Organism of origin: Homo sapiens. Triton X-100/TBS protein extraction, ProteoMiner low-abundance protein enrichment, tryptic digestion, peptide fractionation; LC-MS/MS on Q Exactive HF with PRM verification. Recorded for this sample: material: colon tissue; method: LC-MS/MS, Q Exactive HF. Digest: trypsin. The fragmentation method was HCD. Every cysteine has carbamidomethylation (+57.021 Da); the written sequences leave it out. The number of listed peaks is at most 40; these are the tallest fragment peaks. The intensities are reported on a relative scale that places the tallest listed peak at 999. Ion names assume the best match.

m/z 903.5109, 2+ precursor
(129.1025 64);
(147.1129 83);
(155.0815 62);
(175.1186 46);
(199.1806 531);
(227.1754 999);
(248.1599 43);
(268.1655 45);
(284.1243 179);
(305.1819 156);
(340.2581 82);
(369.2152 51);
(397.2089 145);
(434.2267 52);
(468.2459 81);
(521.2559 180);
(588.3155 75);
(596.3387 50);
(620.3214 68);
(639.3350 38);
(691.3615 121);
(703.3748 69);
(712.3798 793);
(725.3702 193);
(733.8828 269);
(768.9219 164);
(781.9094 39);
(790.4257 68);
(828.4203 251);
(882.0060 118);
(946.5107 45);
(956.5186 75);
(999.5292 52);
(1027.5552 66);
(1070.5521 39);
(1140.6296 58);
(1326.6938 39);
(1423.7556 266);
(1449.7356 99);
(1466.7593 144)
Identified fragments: 147.11 (y1), 248.16 (y2), 305.18 (y3), 434.23 (y4), 521.26 (y5), 620.32 (y6), 691.36 (y7), 828.42 (y8), 956.52 (y9), 1027.56 (y10), 1140.63 (y11), 1326.69 (y13), 1423.76 (y14), 712.38 (y14++), 768.92 (y15++), 703.37 (y14-H2O++), 129.10 (a1), 155.08 (internal PG), 199.18 (internal LL-CO), 227.18 (internal LL), 268.17 (internal LPG), 284.12 (internal PGE), 397.21 (internal LPGE), 468.25 (internal PGELA), 596.34 (internal PGELAK)
Interpretation: (carb)-LLLPGELAKHAVSEGTK
P(correct): 99%
Next best: none in contention
Calculated mass: 1805.0047 Da
Matched intensity: 77%
Bonds covered: 14 of 16
Neutral mass: 1805.007 Da
Residues whose order the peaks leave open: L1-L2, G5-E6